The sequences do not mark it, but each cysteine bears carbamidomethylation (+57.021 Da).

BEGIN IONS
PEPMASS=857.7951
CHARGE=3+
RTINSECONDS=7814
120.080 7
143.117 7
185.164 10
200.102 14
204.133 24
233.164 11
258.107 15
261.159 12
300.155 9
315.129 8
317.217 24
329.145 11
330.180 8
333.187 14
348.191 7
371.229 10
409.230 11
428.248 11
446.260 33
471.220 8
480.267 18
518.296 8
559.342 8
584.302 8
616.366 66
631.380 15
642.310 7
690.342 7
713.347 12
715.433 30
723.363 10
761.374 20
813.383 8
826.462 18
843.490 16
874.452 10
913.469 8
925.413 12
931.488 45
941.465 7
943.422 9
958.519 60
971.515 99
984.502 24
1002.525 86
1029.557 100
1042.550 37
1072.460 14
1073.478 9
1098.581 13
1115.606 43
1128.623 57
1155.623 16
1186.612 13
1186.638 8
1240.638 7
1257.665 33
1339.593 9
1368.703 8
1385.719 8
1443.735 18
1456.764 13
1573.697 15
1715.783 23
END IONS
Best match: IFSLK(ac)GNEALAQEVADQVGIELGK (prob. 0.90)
Error: +1.7 ppm; Share of listed intensity explained: 68%; Protein match: Ribose-phosphate pyrophosphokinase (prs, P65236); Residues the ladder does not order: I1-F2, L4-K5, G6-E8, G23-K24
Interpreted peaks: 120.080 [Imm-F], 143.117 [Imm-K(ac)], 200.102 [internal AQ], 204.133 [y2], 233.164 [a2], 258.107 [internal QE], 261.159 [b2], 300.155 [internal EVA], 315.129 [internal NEA], 317.217 [y3], 329.145 [internal AQE], 330.180 [b3-H2O], 348.191 [b3], 371.229 [internal SLK(ac)], 428.248 [y4-H2O], 446.260 [y4], 471.220 [internal K(ac)GNE], 518.296 [internal FSLK(ac)], 559.342 [y5], 616.366 [y6], 631.380 [b5], 715.433 [y7], 826.462 [y8-NH3], 843.490 [y8], 913.469 [b8-H2O], 931.488 [b8], 958.519 [y9], 1002.525 [b9], 1029.557 [y10], 1098.581 [b10-NH3], 1115.606 [b10], 1128.623 [y11], 1186.638 [b11], 1240.638 [y12-NH3], 1257.665 [y12], 1368.703 [y13-NH3], 1385.719 [y13], 1443.735 [b13], 1456.764 [y14]

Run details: The sample was prepared from Staphylococcus aureus. Protease: trypsin. Run on Orbitrap Fusion Lumos.